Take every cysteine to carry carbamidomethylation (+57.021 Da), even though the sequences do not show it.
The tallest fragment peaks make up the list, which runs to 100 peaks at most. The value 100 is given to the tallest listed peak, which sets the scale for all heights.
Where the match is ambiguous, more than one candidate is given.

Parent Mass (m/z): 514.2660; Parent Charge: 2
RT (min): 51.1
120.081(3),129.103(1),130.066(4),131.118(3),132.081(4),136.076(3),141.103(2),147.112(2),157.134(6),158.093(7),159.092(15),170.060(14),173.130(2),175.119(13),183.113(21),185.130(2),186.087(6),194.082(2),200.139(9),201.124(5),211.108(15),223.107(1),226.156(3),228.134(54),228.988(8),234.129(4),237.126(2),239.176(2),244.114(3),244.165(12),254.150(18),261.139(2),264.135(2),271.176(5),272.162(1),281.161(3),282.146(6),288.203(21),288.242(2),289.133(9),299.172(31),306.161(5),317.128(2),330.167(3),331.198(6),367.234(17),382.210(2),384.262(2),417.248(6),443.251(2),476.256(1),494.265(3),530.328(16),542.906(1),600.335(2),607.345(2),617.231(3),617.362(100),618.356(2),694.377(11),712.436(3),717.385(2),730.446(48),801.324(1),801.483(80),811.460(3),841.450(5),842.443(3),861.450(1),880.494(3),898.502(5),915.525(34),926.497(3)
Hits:
* WFSIYSPK - 90%
Mods: none
Precursor error: -0.0 ppm
Intensity explained: 10%
Backbone bonds with an ion: 7 of 7
Neutral mass: 1026.517 Da
Stretches of unproven order: none
Ion assignments: 147.112 y1+, 244.165 y2+, 331.198 y3+, 494.265 y4+, 607.345 y5+, 694.377 y6+, 841.450 y7+, 129.103 y1-H2O+, 226.156 y2-H2O+, 476.256 y4-H2O+, 306.161 a2+, 120.081 imm F, 136.076 imm Y, 159.092 imm W
Another precursor seems to contribute: LNALSLELR (2+), giving 175.119 y1+, 228.134 b2+, 288.203 y2+, 299.172 b3+, 417.248 y3+, 530.328 y4+, 617.362 y5+, 730.446 y6+, 801.483 y7+, 915.525 y8+

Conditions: Proteins were cut into peptides with trypsin. The mass spectrometer used was Orbitrap Exploris 480, with HCD as the fragmentation method.